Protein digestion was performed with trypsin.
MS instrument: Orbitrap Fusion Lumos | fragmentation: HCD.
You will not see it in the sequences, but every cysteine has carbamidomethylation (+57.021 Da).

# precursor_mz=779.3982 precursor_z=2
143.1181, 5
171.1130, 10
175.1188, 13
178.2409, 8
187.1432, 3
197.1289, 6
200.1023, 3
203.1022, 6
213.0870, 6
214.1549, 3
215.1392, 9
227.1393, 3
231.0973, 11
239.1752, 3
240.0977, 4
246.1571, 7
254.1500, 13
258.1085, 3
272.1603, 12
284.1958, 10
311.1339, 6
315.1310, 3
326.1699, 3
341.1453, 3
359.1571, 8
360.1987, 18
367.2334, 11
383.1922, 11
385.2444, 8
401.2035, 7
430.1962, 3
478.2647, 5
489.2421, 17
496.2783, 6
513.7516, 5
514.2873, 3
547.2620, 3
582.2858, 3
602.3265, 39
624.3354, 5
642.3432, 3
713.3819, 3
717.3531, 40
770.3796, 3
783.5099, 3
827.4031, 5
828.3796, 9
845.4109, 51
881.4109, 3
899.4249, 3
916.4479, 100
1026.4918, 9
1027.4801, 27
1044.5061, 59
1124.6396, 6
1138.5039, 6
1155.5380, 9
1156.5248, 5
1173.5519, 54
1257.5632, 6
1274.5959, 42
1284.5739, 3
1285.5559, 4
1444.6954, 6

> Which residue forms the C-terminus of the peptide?
Arginine (R)

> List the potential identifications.
LGLTEQAQDLENAR (0.99)

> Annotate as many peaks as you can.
[(175.1188, "y1"), (246.1571, "y2"), (360.1987, "y3"), (489.2421, "y4"), (602.3265, "y5"), (717.3531, "y6"), (845.4109, "y7"), (916.4479, "y8"), (1044.5061, "y9"), (1173.5519, "y10"), (1274.5959, "y11"), (1444.6954, "y13"), (171.1130, "b2"), (284.1958, "b3"), (385.2444, "b4"), (514.2873, "b5"), (642.3432, "b6"), (713.3819, "b7"), (827.4031, "y7-H2O"), (828.3796, "y7-NH3"), (899.4249, "y8-NH3"), (1026.4918, "y9-H2O"), (1027.4801, "y9-NH3"), (513.7516, "y9-H2O²⁺"), (1155.5380, "y10-H2O"), (1156.5248, "y10-NH3"), (1257.5632, "y11-NH3"), (367.2334, "b4-H2O"), (496.2783, "b5-H2O"), (624.3354, "b6-H2O"), (143.1181, "a2"), (187.1432, "internal LT-CO"), (197.1289, "internal LT-H2O"), (200.1023, "internal QA"), (203.1022, "internal TE-CO"), (213.0870, "internal TE-H2O"), (215.1392, "internal LT"), (231.0973, "internal TE"), (240.0977, "internal EQ-H2O"), (254.1500, "internal GLT-H2O"), (258.1085, "internal EQ"), (272.1603, "internal GLT"), (315.1310, "internal AQD"), (341.1453, "internal TEQ-H2O"), (359.1571, "internal TEQ"), (401.2035, "internal GLTE"), (430.1962, "internal TEQA")]

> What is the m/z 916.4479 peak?
Peak at m/z 916.4479, assigned y8: the last 8 residues (AQDLENAR), charge 1+.

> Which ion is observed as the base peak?
The ion y8 accounts for m/z 916.4479: the last 8 residues (AQDLENAR), charge 1+.